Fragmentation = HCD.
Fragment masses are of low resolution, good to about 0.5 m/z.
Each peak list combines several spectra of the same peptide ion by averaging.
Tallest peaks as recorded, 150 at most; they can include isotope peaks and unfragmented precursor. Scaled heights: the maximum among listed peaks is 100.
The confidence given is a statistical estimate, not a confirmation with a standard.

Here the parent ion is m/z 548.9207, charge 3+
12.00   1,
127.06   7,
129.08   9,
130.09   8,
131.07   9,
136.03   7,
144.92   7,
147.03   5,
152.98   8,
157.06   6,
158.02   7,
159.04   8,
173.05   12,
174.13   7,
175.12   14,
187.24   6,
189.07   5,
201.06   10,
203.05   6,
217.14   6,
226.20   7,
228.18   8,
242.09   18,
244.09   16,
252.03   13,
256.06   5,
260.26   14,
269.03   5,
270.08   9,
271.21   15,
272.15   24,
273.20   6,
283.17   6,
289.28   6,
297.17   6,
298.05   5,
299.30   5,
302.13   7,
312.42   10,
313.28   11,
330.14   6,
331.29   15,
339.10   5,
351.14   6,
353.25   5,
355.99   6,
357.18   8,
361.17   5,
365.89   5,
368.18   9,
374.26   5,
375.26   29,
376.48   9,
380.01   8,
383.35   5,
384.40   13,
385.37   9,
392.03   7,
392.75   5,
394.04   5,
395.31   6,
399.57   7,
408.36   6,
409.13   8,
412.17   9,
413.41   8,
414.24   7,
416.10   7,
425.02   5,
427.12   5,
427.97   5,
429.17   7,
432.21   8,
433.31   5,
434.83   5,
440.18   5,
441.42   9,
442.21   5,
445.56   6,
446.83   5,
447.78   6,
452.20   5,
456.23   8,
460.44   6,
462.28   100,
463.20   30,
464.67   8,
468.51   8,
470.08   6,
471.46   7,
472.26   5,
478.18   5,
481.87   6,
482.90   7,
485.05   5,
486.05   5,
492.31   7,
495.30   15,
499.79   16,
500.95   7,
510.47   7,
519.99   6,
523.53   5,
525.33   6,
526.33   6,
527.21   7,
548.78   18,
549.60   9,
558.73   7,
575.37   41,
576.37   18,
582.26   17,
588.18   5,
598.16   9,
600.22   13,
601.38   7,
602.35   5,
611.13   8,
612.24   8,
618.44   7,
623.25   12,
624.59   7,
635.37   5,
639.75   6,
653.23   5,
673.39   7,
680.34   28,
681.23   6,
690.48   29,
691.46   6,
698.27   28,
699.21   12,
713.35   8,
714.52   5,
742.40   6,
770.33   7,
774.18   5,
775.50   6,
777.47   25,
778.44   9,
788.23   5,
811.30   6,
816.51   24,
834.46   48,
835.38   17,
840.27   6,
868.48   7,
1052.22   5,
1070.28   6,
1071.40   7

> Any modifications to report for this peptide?
Yes, record phosphorylation on S3.

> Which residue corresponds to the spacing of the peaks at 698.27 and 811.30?
The distance between the peaks is 113.03, which fits the residue mass of leucine or isoleucine (L/I), 113.08.

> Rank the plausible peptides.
{"KDS[+79.9663]AESIGSDLSSLR": "95%"}

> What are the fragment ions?
y1 175.12
b2 244.09
y2-NH3 271.21
y3 375.26
y4 462.28
y4 iso1 463.20
y5 575.37
y5 iso1 576.37
y11^2 582.26
b6-H3PO4 600.22
b6-H3PO4 iso1 601.38
b5 611.13
b6-H2O 680.34
y6 690.48
y6 iso1 691.46
b6 698.27
b6 iso1 699.21
b7-H3PO4 713.35
b7-H3PO4 iso1 714.52
y7 777.47
y7 iso1 778.44
b7 811.30
y8 834.46
y8 iso1 835.38